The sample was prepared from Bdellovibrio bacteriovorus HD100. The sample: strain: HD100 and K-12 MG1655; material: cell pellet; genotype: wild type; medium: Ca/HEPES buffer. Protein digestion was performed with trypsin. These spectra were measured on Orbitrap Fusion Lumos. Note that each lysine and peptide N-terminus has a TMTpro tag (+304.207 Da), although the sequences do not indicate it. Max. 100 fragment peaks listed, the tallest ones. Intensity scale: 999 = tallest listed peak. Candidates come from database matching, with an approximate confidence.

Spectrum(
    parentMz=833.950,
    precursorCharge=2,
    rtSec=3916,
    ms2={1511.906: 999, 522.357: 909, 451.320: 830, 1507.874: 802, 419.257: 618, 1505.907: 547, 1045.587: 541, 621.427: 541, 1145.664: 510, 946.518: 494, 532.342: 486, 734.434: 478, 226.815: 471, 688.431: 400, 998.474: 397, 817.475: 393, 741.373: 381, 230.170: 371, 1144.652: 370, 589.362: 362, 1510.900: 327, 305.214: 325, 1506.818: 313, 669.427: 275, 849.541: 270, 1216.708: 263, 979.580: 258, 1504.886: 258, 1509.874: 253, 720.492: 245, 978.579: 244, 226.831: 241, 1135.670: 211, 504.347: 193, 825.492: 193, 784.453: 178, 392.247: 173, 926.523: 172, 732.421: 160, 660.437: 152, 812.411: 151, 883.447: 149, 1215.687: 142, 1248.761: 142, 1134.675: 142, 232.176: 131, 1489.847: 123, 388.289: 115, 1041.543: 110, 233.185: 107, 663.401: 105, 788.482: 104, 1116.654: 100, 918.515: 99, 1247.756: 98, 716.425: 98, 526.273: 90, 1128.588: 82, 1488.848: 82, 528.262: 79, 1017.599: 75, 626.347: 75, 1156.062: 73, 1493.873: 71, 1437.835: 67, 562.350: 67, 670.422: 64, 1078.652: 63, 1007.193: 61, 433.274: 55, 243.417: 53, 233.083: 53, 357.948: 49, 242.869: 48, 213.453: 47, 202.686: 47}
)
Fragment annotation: 451.320 = y(1) +K; 522.357 = y(2) +A; 669.427 = y(3) +F; 784.453 = y(4) +D; 926.523 = y(6) +AA; 1128.588 = y(8) +SD; 392.247 = b(1) +S; 626.347 = b(3) +FS; 741.373 = b(4) +D; 812.411 = b(5) +A; 883.447 = b(6) +A; 998.474 = b(7) +D; 504.347 = y(2)-H2O; 305.214 = cleaved tag
Leading candidate: SFSDAADFAK
ID confidence: 99%
Other possibilities: n/a
Modifications: only the fixed ones; Calculated mass: 1665.8859 Da; Intensity explained: 23%; Bond coverage: 9 of 9; Protein match: RNA polymerase subunit sigma (B9G79_14090, A0A1Z3NAW1); Residues: 2-11
Likely interfering peptide: NLGVEEVVAK/2 at m/z 833.50, with 532.342 = b(2); 589.362 = b(3); 621.427 = y(3); 688.431 = b(4); 720.492 = y(4); 817.475 = b(5); 849.541 = y(5); 946.518 = b(6); 978.579 = y(6); 1045.587 = b(7); 1134.675 = y(8); 1144.652 = b(8); 1215.687 = b(9); 1247.756 = y(9)